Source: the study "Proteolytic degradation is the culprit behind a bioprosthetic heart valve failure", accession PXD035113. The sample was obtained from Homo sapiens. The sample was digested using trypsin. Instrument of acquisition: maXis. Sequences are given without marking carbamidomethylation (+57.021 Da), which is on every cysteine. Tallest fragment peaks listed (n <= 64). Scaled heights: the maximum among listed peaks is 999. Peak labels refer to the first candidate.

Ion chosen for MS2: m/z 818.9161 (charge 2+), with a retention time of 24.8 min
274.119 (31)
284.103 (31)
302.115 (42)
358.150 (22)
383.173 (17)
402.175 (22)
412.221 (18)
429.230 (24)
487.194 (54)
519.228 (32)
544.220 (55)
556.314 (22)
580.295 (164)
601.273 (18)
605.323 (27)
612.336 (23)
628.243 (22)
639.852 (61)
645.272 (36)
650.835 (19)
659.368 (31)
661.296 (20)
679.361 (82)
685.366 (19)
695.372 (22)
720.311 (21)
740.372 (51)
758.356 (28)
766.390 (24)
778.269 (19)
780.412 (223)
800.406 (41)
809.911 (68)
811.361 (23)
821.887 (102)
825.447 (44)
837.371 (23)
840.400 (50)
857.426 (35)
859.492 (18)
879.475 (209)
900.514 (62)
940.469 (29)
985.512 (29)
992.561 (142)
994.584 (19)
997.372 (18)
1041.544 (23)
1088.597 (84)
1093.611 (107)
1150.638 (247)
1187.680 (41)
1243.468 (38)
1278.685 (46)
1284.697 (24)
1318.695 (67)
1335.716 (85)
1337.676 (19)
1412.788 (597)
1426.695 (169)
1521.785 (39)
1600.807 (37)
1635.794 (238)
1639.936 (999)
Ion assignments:
879.475	y7
992.561	y8
1150.638	y10
1521.785	y13
487.194	b4
645.272	b6
758.356	b7
809.911	parent-H2O++
Ranked matches:
1) DEELASLRKASDFR (probable, 90%)
Mass error: -2.4 ppm | Bonds covered: 4 of 13 | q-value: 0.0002 | Protein: Protein FAM180A (FAM180A, Q6UWF9) | Species: Homo sapiens | Observed mass: 1635.818 Da | Order not fixed by the main ion series: E2-L4, A5-S6, R8-R14